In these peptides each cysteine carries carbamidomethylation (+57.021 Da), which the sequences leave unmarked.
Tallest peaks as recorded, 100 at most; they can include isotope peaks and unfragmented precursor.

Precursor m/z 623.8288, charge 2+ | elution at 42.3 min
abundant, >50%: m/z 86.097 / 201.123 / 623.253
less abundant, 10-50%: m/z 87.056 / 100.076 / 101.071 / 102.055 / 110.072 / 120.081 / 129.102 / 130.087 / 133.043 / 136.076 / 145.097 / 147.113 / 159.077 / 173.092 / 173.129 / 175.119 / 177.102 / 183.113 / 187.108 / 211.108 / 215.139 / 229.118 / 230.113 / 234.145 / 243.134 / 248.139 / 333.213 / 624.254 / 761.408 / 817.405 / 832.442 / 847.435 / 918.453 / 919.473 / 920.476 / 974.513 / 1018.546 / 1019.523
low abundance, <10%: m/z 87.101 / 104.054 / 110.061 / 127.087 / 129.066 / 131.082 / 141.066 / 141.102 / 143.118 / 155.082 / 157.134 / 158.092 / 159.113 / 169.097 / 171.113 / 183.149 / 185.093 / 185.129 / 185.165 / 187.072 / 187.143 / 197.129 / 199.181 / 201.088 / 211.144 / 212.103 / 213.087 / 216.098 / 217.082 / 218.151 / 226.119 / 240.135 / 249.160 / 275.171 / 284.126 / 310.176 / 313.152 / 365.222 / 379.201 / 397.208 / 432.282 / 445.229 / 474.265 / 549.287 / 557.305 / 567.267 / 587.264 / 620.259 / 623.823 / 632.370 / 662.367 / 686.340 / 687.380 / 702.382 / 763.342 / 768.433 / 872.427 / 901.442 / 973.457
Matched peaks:
* 147.113 = y1+
* 234.145 = y2+
* 333.213 = y3+
* 432.282 = y4+
* 761.408 = y7+
* 832.442 = y8+
* 919.473 = y9+
* 1018.546 = y10+
* 229.118 = b2+
* 129.102 = y1-H2O+
* 130.087 = y1-NH3+
* 211.108 = b2-H2O+
* 310.176 = b3-H2O+
* 397.208 = b4-H2O+
* 102.055 = a1+
* 201.123 = a2+
* 920.476 = y9+ isotope
Assignment: EVVSAEEAVVSK, very high, 99%
Modified residues: none; Monoisotopic mass: 1245.6452 Da; Share of listed intensity explained: 26%; Cleavages seen: 8 of 11; Protein match: Dynein heavy chain, cytoplasmic (GL50803_0037985, A0A644F001); Precursor neutral mass: 1245.643 Da

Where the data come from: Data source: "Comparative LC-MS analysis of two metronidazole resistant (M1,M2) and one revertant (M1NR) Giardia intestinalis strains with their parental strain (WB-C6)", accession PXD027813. Sample source (organism): Giardia lamblia ATCC 50803. Experimental condition: material: trophozoite cells; medium: TYI-S-33; strain: WB-C6; genotype: parental, metronidazole sensitive. Protease: trypsin. Mass spectrometer Q Exactive Plus, fragmentation HCD.